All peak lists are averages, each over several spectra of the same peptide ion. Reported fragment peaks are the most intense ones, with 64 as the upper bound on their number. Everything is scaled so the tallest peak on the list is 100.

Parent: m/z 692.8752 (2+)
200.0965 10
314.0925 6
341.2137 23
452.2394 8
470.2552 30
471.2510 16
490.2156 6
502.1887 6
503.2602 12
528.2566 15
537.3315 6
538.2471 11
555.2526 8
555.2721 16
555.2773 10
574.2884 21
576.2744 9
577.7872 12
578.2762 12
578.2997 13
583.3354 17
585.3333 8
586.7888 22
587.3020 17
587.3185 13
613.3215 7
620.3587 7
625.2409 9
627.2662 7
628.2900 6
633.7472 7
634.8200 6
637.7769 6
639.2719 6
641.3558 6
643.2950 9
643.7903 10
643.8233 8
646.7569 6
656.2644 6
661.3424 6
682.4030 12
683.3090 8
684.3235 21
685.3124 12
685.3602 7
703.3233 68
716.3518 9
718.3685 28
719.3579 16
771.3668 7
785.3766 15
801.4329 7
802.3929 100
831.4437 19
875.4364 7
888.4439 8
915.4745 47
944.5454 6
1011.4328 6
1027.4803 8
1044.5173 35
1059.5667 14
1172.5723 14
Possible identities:
1. VIQEIVEANNQK, secure
Share of listed intensity explained: 51% | Cleavages seen: 6 of 11 | Order not shown by the fragments: V1-I2, A8-K12
Fragment assignments: 341.2137 = b3, 452.2394 = b4-H2O, 470.2552 = b4, 471.2510 = b4 iso1, 574.2884 = y5, 577.7872 = y10-H2O++, 578.2762 = y10-NH3++, 583.3354 = b5, 586.7888 = y10++, 634.8200 = y11-NH3++, 682.4030 = b6, 685.3124 = y6-H2O, 703.3233 = y6, 802.3929 = y7, 915.4745 = y8, 1027.4803 = y9-NH3, 1044.5173 = y9, 1172.5723 = y10

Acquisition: Taxon: Zea mays. Fragmentation was done with CID.